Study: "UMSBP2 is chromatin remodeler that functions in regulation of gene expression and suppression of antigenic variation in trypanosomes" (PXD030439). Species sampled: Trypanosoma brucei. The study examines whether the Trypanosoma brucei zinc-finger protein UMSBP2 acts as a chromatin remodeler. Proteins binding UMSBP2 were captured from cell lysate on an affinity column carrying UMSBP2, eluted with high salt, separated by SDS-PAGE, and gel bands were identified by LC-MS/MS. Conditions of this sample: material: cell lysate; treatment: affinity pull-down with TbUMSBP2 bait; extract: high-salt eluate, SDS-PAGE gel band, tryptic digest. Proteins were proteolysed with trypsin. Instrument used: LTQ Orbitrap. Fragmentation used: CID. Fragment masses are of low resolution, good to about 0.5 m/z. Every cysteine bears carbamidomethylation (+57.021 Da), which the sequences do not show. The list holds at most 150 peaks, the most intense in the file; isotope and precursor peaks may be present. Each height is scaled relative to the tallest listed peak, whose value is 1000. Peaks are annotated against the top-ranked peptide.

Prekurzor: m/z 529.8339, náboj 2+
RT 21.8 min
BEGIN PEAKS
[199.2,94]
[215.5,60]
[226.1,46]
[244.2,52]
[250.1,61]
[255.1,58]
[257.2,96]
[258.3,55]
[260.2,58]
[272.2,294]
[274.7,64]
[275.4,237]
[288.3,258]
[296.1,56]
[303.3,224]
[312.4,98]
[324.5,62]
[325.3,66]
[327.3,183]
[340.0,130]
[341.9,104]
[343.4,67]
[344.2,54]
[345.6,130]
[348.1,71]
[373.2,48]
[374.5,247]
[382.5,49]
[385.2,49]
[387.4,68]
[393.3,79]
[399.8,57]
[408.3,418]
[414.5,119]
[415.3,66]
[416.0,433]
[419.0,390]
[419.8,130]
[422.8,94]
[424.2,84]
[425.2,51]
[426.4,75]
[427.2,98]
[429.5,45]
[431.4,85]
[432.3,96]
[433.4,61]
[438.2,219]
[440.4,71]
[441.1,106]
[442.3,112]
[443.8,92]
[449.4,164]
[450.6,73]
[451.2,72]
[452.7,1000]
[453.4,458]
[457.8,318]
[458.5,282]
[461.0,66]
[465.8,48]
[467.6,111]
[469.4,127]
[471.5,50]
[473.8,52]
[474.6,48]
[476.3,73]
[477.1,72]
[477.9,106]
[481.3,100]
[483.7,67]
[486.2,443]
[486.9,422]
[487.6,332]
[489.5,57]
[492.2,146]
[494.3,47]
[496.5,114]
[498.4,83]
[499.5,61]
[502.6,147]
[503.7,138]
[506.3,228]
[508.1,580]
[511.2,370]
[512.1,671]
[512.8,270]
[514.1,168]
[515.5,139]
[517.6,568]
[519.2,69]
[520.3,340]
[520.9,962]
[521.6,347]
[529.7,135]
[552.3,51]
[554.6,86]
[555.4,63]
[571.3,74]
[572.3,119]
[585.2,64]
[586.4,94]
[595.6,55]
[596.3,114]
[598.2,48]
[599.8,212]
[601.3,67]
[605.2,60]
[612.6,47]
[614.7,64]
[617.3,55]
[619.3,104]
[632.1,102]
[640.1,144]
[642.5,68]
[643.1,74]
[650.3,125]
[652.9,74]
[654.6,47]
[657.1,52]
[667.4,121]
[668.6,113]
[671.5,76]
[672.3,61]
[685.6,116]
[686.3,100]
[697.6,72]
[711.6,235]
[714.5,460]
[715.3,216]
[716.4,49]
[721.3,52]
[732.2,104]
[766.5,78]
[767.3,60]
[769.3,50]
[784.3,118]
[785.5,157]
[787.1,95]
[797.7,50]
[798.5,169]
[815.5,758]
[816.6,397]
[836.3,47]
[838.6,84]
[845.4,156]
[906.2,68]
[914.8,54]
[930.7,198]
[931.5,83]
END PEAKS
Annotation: 275.4 -> y2, 374.5 -> y3, 487.6 -> y4, 714.5 -> y6, 815.5 -> y7, 408.3 -> y7^2+, 914.8 -> y8, 457.8 -> y8^2+, 244.2 -> b3, 572.3 -> b6, 685.6 -> b7, 257.2 -> y2-H2O, 469.4 -> y4-H2O, 797.7 -> y7-H2O, 226.1 -> b3-H2O, 327.3 -> b4-H2O, 442.3 -> b5-NH3, 667.4 -> b7-H2O, 766.5 -> b8-H2O, 520.9 -> precursor-H2O^2+, 715.3 -> y6 M+1, 816.6 -> y7 M+1
Top candidate: SGVTNIIVKK (firm)
Mods: none; Formula: C47H87N13O14; Calculated monoisotopic mass: 1057.6495 Da; Intensity explained: 24%; Backbone bonds with an ion: 6 of 9; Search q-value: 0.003; Protein match: Polyadenylate-binding protein (Tb09.211.2150, Q38DU2); Taxon: Trypanosoma brucei; Order taken from the database: S1-G2, N5-I6